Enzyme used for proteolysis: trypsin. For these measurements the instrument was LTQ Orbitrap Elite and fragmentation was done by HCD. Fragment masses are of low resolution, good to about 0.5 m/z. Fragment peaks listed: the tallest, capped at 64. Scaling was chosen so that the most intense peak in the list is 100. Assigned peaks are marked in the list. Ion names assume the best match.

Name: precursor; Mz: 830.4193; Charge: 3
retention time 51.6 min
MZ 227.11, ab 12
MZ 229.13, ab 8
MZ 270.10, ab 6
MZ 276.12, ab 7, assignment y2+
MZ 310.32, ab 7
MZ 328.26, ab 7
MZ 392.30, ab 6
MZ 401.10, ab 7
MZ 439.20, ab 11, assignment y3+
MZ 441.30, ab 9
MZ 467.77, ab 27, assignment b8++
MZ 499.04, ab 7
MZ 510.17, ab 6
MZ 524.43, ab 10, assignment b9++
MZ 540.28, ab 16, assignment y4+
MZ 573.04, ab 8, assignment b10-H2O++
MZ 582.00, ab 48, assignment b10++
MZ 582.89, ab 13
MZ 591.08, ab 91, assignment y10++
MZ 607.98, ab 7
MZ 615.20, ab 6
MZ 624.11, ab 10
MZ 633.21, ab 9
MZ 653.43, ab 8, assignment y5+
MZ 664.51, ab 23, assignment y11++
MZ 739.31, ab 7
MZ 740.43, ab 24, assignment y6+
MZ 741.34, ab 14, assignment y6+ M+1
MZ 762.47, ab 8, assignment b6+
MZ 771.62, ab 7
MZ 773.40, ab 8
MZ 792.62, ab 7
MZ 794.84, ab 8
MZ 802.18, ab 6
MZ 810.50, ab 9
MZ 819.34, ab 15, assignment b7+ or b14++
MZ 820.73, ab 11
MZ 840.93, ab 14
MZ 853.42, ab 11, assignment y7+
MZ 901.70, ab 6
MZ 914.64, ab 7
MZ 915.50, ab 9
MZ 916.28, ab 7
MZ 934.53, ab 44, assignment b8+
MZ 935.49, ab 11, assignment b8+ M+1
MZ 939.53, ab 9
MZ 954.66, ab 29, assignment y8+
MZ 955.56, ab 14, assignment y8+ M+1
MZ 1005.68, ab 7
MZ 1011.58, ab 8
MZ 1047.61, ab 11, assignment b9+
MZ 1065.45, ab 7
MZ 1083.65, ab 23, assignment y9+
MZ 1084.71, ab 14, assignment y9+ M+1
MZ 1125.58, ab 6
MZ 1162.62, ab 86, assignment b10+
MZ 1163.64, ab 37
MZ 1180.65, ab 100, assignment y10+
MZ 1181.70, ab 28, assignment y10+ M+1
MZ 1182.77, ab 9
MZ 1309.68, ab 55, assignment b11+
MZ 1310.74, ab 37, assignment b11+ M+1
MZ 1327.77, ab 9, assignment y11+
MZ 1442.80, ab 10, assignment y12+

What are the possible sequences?
YLRDTLGDIDFPETLSLTYEK
Assignment confidence: 99%

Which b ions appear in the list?
b6, b8, b9, b10 and b11.

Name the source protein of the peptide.
Bifunctional purine biosynthesis protein PurH (purH, B8I490, Ruminiclostridium cellulolyticum), residues 189 to 209.